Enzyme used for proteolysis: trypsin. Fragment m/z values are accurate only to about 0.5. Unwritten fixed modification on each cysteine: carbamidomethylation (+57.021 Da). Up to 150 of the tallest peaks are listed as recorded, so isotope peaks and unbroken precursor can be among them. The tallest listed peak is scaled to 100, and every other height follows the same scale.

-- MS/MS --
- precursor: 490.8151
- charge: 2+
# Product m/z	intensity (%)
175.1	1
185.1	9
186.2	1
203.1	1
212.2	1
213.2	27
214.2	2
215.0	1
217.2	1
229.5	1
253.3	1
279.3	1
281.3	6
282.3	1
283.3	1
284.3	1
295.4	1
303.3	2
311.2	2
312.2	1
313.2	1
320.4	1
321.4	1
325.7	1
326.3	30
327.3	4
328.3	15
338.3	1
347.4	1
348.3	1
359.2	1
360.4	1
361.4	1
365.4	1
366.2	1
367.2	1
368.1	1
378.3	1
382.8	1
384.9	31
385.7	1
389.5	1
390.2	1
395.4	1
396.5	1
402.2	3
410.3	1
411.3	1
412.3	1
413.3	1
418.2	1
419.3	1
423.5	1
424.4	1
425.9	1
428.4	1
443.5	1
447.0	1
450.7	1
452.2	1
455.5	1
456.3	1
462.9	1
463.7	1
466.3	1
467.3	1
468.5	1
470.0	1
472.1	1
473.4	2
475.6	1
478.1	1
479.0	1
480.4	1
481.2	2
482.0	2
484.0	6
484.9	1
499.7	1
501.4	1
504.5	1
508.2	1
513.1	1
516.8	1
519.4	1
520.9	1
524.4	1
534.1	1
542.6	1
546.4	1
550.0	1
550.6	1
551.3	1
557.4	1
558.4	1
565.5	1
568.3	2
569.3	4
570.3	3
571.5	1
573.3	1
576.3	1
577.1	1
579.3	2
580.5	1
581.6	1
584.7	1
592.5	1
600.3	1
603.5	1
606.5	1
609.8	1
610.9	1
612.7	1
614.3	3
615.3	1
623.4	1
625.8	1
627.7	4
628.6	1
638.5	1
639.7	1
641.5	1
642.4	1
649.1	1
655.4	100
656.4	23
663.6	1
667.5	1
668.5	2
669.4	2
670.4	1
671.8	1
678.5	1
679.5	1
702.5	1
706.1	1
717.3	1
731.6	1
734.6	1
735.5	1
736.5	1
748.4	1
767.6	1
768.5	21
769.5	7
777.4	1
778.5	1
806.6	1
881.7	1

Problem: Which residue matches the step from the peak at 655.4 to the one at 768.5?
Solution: The spacing of 113.1 matches leucine or isoleucine (L/I), whose residue mass is 113.1.

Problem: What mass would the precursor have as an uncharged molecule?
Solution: Neutral mass: 979.616 Da; formula: (m/z − 1.00728) × 2.

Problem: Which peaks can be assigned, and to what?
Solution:
| m/z | ion |
|---|---|
| 402.2 | y4+ |
| 655.4 | y7+ |
| 328.3 | y7++ |
| 768.5 | y8+ |
| 384.9 | y8++ |
| 213.2 | b2+ |
| 326.3 | b3+ |
| 579.3 | b6+ |
| 185.1 | a2+ |
| 580.5 | b6+ 13C |
| 656.4 | y7+ 13C |
| 769.5 | y8+ 13C |

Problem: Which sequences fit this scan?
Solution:
  VIIPGVVGAR | 0.99

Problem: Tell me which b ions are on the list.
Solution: b2, b3 and b6.